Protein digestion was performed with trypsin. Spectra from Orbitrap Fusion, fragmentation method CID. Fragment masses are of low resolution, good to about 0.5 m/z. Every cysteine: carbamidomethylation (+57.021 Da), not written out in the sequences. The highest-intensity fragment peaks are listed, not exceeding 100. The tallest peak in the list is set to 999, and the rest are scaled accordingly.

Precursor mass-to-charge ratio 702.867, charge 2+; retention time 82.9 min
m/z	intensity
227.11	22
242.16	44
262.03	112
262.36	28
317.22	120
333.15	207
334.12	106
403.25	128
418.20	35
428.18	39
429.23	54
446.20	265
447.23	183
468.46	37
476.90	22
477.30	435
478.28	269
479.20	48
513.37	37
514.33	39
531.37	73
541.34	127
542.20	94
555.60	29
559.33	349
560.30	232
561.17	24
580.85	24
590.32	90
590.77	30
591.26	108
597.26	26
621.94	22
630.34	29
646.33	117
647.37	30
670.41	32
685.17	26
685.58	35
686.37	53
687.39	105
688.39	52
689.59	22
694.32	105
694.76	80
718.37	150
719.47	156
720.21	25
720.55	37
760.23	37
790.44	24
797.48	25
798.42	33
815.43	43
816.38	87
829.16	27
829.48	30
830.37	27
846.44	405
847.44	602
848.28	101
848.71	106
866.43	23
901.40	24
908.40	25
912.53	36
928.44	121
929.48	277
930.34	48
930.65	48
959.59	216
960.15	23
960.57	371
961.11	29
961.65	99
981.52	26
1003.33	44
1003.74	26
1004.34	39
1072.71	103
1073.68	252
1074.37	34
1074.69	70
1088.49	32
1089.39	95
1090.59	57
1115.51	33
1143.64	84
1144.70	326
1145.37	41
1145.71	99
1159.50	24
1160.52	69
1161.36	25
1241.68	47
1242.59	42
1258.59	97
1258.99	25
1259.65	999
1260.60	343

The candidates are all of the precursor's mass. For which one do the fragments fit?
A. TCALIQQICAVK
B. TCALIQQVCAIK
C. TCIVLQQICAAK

TCALIQQICAVK, listed as A. The b and y ion matches total 18 for A, 15 for B and 3 for C.

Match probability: 0.99
Peak assignments:
| m/z | ion |
|---|---|
| 477.30 | y4 |
| 846.44 | y7 |
| 559.33 | b5 |
| 446.20 | b4 |
| 959.59 | y8 |
| 333.15 | b3 |
| 718.37 | y6 |
| 541.34 | b5-H2O |
| 928.44 | b8 |
| 317.22 | y3 |
| 262.03 | b2 |
| 687.39 | b6 |
| 1072.71 | y9 |
| 1258.59 | b11 |
| 590.32 | y5 |
| 1143.64 | y10 |
| 531.37 | a5 |
| 688.39 | b6 M+1 |
| 1241.68 | b11-NH3 |
| 815.43 | b7 |
| 1242.59 | b11-NH3 M+1 |
| 428.18 | b4-H2O |
| 418.20 | a4 |
| 798.42 | b7-NH3 |
| 670.41 | b6-NH3 |
| 1088.49 | b9 |
| 829.48 | y7-NH3 |
| 797.48 | b7-H2O |
| 1159.50 | b10 |